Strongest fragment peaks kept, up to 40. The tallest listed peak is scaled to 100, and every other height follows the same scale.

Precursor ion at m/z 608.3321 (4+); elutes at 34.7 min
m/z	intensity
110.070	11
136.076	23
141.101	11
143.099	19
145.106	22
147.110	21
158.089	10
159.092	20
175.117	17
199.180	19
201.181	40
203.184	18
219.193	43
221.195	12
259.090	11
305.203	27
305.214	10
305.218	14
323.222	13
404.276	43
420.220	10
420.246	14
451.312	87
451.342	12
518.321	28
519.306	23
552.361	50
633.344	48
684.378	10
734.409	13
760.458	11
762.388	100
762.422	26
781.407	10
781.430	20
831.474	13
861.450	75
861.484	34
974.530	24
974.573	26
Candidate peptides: {"(+304.21)-VNDEVLLLSDGNGTFTK(+304.21)": "probable"}
Elemental formula: C93[13C]14H176N26[15N]2O35; Calculated monoisotopic mass: 2429.3263 Da; Precursor mass error: -11.1 ppm; Share of listed intensity explained: 45%; Bond coverage: 8 of 16; Precursor neutral mass: 2429.299 Da; Order not fixed by the main ion series: L7-F15
Ions assigned:
404.28,b1
420.25,y5-H2O^2
451.31,y1
518.32,b2
552.36,y2
633.34,b3
762.39,b4
861.45,b5
974.53,b6

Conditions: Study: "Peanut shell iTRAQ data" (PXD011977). Sample organism: Arachis hypogaea. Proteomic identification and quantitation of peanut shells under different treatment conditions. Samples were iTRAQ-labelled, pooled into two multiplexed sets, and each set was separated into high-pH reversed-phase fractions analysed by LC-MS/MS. Sample conditions: run type: fraction series; material: shell; extract: high-pH reversed-phase peptide fraction; itraq channels: mixed treatment conditions. The proteins underwent trypsin digestion. The instrument in this experiment was TripleTOF 5600.